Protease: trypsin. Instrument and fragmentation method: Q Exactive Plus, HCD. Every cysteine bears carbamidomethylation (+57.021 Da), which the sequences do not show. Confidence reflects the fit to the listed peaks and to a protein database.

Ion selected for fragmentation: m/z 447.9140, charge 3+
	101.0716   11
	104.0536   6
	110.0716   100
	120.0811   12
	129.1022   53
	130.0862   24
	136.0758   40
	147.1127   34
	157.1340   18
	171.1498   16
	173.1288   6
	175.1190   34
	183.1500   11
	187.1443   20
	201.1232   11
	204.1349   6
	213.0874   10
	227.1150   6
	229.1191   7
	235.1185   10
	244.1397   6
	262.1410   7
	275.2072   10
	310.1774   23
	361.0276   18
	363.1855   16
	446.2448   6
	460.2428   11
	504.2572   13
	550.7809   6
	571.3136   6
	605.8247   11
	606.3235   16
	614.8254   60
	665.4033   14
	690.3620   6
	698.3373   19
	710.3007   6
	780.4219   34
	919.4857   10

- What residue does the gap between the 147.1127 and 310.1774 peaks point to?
  The spacing of 163.0647 matches tyrosine (Y), whose residue mass is 163.0633.

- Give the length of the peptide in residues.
  Length: 12 residues.

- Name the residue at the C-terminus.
  Lysine, i.e. K.

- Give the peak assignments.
  y1 +K at 147.1127 | y2 +Y at 310.1774 | y4 +GH at 504.2572 | y6 +SV at 690.3620 | y10^2+ at 571.3136 | y11^2+ +S at 614.8254 | b2 +IS at 201.1232 | y1-H2O at 129.1022 | y1-NH3 at 130.0862 | y11-H2O^2+ at 605.8247 | a2 at 173.1288 | internal-SR at 244.1397 | H immonium at 110.0716 | Y immonium at 136.0758 | y11-H2O^2+ 13C at 606.3235

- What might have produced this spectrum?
  ISRPPTSVGHYK
Chance of being right: 99%